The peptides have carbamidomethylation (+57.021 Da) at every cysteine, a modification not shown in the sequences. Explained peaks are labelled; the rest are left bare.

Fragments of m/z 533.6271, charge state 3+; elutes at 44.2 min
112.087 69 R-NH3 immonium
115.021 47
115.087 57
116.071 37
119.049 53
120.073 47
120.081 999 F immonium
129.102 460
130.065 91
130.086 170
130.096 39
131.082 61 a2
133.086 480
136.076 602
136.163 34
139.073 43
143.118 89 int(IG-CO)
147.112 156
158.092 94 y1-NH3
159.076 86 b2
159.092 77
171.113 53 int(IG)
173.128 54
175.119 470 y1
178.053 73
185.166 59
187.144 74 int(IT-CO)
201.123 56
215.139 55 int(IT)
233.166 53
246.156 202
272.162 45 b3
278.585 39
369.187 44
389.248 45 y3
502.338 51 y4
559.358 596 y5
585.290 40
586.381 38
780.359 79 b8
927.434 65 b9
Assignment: SAIEHAGNFIGITLR
Match confidence: 99%
Other contenders: none close
Modified residues: none
Molecular formula: C71H115N21O21
Precursor error: +1.1 ppm
Matched intensity: 49%
Backbone bonds with an ion: 8 of 14
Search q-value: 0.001
Stretches of unproven order: S1-A2, E4-N8, T13-L14

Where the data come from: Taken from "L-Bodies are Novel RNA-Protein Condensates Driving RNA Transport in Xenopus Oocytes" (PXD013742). Origin (species): Xenopus laevis. Experimental condition: material: oocyte lysate, cross-linked, size-exclusion void-volume fractions; time: stage II oocyte. Cleaved with trypsin. The mass spectrometer was Q Exactive.